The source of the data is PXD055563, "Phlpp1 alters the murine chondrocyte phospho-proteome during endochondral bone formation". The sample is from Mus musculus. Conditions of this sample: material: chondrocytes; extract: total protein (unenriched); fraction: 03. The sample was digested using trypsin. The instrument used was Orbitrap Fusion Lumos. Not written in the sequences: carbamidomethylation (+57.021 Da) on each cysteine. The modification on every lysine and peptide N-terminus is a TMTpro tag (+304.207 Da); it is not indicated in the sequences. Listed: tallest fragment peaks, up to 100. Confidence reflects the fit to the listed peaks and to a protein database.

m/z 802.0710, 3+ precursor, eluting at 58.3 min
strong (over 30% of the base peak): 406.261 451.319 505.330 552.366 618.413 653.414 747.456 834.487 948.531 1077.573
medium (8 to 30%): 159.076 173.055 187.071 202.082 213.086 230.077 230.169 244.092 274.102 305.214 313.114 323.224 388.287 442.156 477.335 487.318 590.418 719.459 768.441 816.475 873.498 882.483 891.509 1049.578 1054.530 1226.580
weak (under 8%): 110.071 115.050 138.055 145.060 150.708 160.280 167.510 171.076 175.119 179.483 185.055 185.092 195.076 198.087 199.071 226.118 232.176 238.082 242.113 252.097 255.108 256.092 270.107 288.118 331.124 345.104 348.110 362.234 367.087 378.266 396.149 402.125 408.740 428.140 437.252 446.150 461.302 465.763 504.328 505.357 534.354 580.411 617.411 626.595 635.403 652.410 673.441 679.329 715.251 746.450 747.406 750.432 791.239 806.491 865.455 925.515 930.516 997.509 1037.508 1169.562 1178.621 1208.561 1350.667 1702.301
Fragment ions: 451.32 -> y1, 747.46 -> b4, 618.41 -> b3, 505.33 -> b2, 552.37 -> y2, 406.26 -> b1, 653.41 -> y3, 948.53 -> b7, 1077.57 -> b8, 834.49 -> b5, 891.51 -> b6, 305.21 -> intact tag, 768.44 -> y4, 230.08 -> int DN, 873.50 -> b6-H2O, 477.34 -> a2, 590.42 -> a3, 202.08 -> int SGG, 159.08 -> int TG, 487.32 -> b2-H2O, 882.48 -> y5, 187.07 -> int GE, 1049.58 -> a8, 719.46 -> a4, 1054.53 -> y7, 274.10 -> int ESG, 313.11 -> int NDT-H2O, 173.06 -> int GD, 1226.58 -> y9, 816.48 -> b5-H2O, 244.09 -> int GGE, 402.13 -> int DGDN, 270.11 -> int GET-H2O, 446.15 -> int DNDT, 750.43 -> y4-H2O, 331.12 -> int NDT, 806.49 -> a5, 1178.62 -> b9, 930.52 -> b7-H2O, 865.46 -> y5-NH3, 997.51 -> y6, 378.27 -> a1, 256.09 -> int ESG-H2O, 345.10 -> int DND, 1350.67 -> b11, 145.06 -> int SG, 1037.51 -> y7-NH3, 1169.56 -> y8, 534.35 -> y2-H2O, 288.12 -> int GET, 635.40 -> y3-H2O, 1208.56 -> y9-H2O, 115.05 -> int GG
Proposed sequence: TVLESGGETGDGDNDTTK (0.99)
Chemical formula: C86[13C]14H164N22[15N]4O41
Explained intensity: 80%
Bond coverage: 17 of 17
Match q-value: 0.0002
Species: Mus musculus
Stretches of unproven order: none